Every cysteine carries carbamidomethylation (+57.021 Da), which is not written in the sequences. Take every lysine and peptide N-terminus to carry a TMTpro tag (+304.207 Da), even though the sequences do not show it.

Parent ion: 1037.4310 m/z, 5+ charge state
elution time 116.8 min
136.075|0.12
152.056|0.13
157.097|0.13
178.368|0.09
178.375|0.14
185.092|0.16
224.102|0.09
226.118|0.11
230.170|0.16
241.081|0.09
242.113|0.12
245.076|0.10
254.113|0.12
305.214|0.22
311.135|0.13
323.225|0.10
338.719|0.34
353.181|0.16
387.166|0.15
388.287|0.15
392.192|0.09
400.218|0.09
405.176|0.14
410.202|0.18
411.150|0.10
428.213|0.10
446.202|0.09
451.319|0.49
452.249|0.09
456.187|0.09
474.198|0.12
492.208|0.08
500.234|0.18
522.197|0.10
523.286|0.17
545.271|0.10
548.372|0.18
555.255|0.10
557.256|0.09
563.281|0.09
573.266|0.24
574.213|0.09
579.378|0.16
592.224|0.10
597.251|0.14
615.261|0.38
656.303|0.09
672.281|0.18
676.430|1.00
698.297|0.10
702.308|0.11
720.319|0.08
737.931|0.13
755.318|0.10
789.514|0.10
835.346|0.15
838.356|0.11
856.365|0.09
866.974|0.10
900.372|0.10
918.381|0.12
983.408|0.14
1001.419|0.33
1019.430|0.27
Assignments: 305.214: whole tag | 338.719: y3^2 | 451.319: y1 | 452.249: b1 | 523.286: b2 | 579.378: y2 | 676.430: y3 | 737.931: b8^2 | 789.514: y4 | 866.974: b10^2
Putative peptide: M(+15.99)APPPKEVEEDS(+79.97)EDEEMS(+79.97)EDEDDS(+79.97)S(+79.97)GEEEVVIPQK (0.40)

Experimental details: Sample origin: Mus musculus. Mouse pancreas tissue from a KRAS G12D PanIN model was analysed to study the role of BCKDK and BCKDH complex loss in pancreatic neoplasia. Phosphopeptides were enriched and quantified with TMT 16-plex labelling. Pancreas ground under liquid nitrogen, lysed with SDC, S-trap tryptic digestion, TMTpro 16-plex labelling, Fe-NTA phosphopeptide enrichment, nanoLC Orbitrap Fusion Lumos with FAIMS, DDA hrMS2. Conditions of this sample: material: pancreas tissue; extract: phosphopeptide enrichment (Fe-NTA). The protease here was trypsin. Instrument: Orbitrap Fusion Lumos (fragmentation by HCD).